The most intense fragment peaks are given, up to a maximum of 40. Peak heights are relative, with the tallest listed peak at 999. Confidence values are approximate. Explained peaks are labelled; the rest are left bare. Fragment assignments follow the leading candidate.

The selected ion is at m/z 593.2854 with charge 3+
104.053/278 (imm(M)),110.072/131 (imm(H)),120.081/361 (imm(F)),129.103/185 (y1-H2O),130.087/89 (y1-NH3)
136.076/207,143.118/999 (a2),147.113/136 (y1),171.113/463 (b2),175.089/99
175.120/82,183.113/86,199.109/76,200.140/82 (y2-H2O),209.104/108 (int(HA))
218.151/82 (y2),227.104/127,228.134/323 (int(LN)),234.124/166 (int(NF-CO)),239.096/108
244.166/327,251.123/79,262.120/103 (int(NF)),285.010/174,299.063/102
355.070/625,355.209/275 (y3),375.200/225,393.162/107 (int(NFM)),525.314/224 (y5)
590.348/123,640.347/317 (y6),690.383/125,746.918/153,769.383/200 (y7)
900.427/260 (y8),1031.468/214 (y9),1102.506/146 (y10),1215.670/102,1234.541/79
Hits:
#1 AVLNFMAMMEN(deam)AVHAK (very high, 99%)
Modifications: deamidation on N11 | Elemental formula: C77H124N20O22S3 | Calculated monoisotopic mass: 1776.8361 Da | Intensity explained: 64% | Observed mass: 1776.834 Da | Order not fixed by the main ion series: A1-V2, L3-M6, A12-V13

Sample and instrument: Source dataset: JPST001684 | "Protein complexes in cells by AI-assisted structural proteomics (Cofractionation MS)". The sample under study is from Bacillus subtilis subsp. subtilis str. 168. Experimental condition: strain: 168. Proteins were cut into peptides with trypsin. Acquired on Q Exactive.